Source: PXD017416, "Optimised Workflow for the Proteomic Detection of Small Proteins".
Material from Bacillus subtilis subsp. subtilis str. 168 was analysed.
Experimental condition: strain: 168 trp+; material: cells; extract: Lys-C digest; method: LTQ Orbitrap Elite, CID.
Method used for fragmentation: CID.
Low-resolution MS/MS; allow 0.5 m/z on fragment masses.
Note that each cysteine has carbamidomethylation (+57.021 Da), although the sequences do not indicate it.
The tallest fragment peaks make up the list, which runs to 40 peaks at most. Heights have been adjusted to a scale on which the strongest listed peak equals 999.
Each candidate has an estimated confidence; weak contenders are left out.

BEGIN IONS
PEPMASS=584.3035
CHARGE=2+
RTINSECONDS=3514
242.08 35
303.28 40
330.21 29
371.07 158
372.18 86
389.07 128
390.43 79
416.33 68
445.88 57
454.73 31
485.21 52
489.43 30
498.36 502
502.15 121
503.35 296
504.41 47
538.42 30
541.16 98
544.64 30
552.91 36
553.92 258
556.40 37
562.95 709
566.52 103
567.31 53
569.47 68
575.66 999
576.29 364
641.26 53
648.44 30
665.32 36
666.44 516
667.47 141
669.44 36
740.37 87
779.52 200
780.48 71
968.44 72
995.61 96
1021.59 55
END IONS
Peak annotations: {"y2 +RK": 303.28, "y3 +L": 416.33, "y4 +S": 503.35, "y5 +Y": 666.44, "y6 +L": 779.52, "y6 2+": 390.43, "y7 2+ +E": 454.73, "y8 +S": 995.61, "y8 2+": 498.36, "b3 +[Carbamyl]-ESE": 389.07, "b4 +L": 502.15, "b5 +Y": 665.32, "b8 +SLR": 1021.59, "y5-H2O": 648.44, "b2-H2O": 242.08, "b3-H2O": 371.07, "prec-H2O 2+": 575.66, "y4 isotope": 504.41, "y5 isotope": 667.47, "y6 isotope": 780.48}
Shortlist:
1. [Carbamyl]-ESELYSLRK (confidence 0.90)
Molecular formula: C50H82N14O18; Calculated monoisotopic mass: 1166.5932 Da; Precursor error: -0.6 ppm; Matched intensity: 61%; Bonds covered: 8 of 8; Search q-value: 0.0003; Protein match: Carbamoyl phosphate synthase pyrimidine-specific large chain (pyrAB, P25994); Protein's organism: Bacillus subtilis